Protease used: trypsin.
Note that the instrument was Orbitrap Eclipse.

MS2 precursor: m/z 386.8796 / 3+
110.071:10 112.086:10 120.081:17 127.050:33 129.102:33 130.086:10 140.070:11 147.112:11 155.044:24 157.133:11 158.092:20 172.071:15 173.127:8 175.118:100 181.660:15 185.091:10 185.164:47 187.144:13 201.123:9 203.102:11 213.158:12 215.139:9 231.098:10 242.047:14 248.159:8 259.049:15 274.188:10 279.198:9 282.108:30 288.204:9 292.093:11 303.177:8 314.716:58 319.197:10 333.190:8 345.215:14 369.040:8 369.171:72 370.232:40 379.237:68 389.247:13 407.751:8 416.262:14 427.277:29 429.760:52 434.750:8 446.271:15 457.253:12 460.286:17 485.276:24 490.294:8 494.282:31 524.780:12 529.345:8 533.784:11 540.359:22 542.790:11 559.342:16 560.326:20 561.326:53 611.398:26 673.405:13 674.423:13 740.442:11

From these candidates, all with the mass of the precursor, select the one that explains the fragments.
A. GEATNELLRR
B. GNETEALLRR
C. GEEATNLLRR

B, which is GNETEALLRR. Matches among the b and y ions: 2 for A, 7 for B and 2 for C.

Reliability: near certain, 99%
Identified fragments:
* 112.086 = R-NH3 immonium
* 155.044 = b2-NH3
* 158.092 = y1-NH3
* 172.071 = b2
* 175.118 = y1
* 203.102 = int. ET-CO
* 231.098 = int. ET
* 279.198 = y4++
* 314.716 = y5++
* 370.232 = y6-H2O++
* 379.237 = y6++
* 427.277 = y3-NH3
* 429.760 = y7++
* 485.276 = y8-H2O++
* 494.282 = y8++
* 540.359 = y4-NH3
* 542.790 = y9-NH3++
* 611.398 = y5-NH3
* 740.442 = y6-NH3